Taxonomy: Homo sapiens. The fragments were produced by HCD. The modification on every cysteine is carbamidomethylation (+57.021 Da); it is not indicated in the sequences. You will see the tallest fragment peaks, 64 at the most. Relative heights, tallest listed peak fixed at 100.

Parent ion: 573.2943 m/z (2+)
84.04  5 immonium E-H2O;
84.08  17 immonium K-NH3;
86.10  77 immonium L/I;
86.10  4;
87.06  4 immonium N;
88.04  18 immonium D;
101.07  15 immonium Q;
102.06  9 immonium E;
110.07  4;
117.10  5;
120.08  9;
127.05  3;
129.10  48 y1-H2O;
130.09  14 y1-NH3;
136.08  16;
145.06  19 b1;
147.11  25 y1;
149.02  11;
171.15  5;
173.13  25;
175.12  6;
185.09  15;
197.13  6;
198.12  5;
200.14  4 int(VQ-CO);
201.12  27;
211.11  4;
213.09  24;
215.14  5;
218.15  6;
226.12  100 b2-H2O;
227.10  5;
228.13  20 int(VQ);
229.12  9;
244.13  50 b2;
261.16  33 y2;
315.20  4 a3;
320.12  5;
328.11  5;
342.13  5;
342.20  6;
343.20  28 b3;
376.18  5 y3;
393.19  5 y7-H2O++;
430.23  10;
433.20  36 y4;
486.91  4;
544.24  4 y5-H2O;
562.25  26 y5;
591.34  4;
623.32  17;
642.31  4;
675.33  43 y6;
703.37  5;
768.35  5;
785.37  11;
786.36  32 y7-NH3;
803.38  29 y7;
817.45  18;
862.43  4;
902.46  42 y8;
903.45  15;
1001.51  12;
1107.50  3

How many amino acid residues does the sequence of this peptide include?
It has 10 residues.

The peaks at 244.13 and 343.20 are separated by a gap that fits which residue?
That is a gap of 99.07, so it matches valine (V) (residue mass 99.07).

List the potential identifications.
[Carbamyl]-TVVQLEGDNK (confident)

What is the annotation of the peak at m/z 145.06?
m/z 145.06 represents b1, namely the first residue (T), charge 1+.

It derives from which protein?
Fatty acid-binding protein, liver (FABP1, P07148), residues 81 to 90.

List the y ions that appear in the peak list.
y1, y2, y3, y4, y5, y6, y7 and y8.